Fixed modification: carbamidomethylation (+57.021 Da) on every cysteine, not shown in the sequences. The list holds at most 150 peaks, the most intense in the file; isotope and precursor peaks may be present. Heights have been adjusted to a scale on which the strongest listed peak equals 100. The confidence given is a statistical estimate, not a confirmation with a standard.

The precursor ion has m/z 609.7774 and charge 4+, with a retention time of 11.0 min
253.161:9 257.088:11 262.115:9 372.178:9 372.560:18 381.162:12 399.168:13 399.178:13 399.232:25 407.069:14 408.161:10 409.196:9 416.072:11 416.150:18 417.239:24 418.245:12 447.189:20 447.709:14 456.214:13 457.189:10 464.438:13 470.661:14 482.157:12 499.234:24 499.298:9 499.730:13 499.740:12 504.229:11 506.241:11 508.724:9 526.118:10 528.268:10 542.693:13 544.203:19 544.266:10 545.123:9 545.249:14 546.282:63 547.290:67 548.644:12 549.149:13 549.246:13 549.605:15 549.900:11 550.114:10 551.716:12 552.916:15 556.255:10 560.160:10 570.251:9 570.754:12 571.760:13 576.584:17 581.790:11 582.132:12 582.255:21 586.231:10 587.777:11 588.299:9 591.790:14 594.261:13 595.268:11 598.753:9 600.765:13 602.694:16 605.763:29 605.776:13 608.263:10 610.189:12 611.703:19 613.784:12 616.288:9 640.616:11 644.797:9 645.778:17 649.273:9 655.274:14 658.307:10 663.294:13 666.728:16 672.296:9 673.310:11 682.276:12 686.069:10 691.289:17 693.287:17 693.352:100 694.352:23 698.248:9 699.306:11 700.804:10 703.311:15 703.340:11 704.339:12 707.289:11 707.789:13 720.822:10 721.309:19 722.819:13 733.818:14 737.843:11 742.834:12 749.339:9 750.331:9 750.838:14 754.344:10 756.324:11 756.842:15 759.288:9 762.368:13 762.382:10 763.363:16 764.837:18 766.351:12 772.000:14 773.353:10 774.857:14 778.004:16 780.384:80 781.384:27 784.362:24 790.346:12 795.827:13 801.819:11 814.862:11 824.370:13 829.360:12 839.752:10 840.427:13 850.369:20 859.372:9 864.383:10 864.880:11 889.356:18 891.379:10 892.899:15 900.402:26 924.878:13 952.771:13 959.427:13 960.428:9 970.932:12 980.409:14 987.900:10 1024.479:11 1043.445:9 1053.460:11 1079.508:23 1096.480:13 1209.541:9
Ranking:
1. ASGVGQHHNAHNFGNQSFEELR, 0.90
Modified residues: none
Monoisotopic mass: 2435.1115 Da
Intensity explained: 28%
Backbone bonds with an ion: 12 of 21
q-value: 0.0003
Observed mass: 2435.080 Da
Fragment annotation: 693.352 y5; 780.384 y6; 546.282 y4; 781.384 y6 isotope; 900.402 y15 2+; 399.232 y3-H2O; 417.239 y3; 694.352 y5 isotope; 1079.508 y9; 764.837 b15 2+; 763.363 y6-NH3; 552.916 b16 3+; 774.857 y13 2+; 959.427 b10; 605.776 b12 2+; 762.368 y6-H2O; 1096.480 b11; 766.351 y13-NH3 2+; 418.245 y3 isotope; 613.784 y10 2+; 699.306 b14-NH3 2+; 1024.479 y17-NH3 2+; 756.324 b15-NH3 2+; 528.268 y4-H2O; 960.428 b10 isotope; 372.178 b5; 1209.541 y10-NH3

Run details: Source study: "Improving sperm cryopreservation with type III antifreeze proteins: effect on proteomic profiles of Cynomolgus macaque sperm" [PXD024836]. Recorded for this sample: organism: Macaca fascicularis; material: sperm. The protein sample was treated with trypsin for digestion. Measured on timsTOF Pro.